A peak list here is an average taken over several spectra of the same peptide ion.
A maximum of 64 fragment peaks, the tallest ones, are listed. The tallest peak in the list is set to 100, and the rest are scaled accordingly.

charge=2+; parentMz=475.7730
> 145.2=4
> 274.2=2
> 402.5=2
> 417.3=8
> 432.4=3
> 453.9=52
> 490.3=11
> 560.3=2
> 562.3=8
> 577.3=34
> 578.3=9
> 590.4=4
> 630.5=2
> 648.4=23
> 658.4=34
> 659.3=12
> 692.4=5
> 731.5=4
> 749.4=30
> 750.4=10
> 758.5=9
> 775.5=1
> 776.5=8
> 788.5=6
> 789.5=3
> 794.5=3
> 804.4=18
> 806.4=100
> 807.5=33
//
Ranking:
#1 (+144.10)-GTASTLTR (confident, 99%)
Chemical formula: C36[13C]3H71N12[15N]O14
Explained intensity: 34%
Backbone bonds with an ion: 6 of 7
Source protein: Large ribosomal subunit protein uL4c (RPL4, O50061)
Order not shown by the fragments: L6-T7
What each peak is: 577.3: y5, 749.4: y7, 648.4: y6, 490.3: y4, 750.4: y7 iso1, 758.5: b7-H2O, 578.3: y5 iso1, 562.3: b5, 776.5: b7, 731.5: y7-H2O, 560.3: y5-NH3

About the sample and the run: In terms of species, the sample is from Arabidopsis thaliana. Fragmentation used: CID. Fragment m/z values are accurate only to about 0.5.